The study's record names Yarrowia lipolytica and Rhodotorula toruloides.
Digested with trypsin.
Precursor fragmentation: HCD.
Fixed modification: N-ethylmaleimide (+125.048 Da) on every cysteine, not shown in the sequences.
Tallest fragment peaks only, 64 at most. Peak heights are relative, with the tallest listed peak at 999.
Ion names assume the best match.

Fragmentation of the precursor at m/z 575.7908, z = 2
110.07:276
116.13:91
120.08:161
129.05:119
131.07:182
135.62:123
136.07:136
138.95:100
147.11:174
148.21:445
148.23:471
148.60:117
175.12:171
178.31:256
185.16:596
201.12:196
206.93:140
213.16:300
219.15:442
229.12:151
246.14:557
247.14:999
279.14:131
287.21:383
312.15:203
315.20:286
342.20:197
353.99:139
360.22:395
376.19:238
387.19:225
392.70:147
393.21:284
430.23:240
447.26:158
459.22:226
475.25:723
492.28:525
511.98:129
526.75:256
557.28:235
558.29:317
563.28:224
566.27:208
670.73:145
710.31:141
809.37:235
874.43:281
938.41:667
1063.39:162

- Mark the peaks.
  175.12 y1 +R
563.28 y5
710.31 y6 +M(ox)
809.37 y7 +V
938.41 y8 +E
213.16 b2 +VL
342.20 b3 +E
185.16 a2

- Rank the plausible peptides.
  VLEVM(ox)AETSR (99%)